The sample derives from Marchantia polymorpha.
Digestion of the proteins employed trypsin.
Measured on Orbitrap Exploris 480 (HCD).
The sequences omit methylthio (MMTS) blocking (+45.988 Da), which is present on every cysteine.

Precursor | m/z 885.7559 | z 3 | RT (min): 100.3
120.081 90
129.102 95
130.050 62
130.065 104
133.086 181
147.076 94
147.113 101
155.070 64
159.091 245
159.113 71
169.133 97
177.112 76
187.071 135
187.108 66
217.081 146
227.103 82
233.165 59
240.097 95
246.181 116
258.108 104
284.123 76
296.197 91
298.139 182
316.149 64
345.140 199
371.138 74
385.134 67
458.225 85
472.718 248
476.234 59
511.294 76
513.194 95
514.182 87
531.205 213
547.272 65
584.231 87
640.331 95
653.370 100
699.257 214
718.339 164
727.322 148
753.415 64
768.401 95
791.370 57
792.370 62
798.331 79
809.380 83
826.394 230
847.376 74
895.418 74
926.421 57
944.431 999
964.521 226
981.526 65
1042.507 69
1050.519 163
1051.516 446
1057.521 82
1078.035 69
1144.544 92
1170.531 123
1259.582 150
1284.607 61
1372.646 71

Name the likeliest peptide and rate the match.
QSEGEPVVSEQLLDSLPEGNADDVK (98%)

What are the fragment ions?
* 129.102 = y1-H2O
* 147.113 = y1
* 159.113 = int VS-CO
* 187.071 = int EG
* 187.108 = int VS
* 217.081 = int SE
* 227.103 = int EP
* 240.097 = int EQ-H2O
* 246.181 = y2
* 258.108 = int EQ
* 284.123 = int GEP
* 296.197 = int PVV
* 298.139 = int VSE-H2O
* 316.149 = int VSE
* 345.140 = b3
* 385.134 = b4-NH3
* 458.225 = y4-H2O
* 472.718 = y9^2+
* 476.234 = y4
* 513.194 = b5-H2O
* 514.182 = b5-NH3
* 531.205 = b5
* 547.272 = y5
* 584.231 = int PEGNAD
* 640.331 = int PVVSEQ
* 718.339 = y7
* 727.322 = b7
* 826.394 = b8
* 847.376 = y8
* 895.418 = b9-H2O
* 926.421 = y9-H2O
* 944.431 = y9
* 1057.521 = y10
* 1144.544 = y11
* 1170.531 = b11
* 1259.582 = y12
* 1372.646 = y13

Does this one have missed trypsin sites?
No missed sites.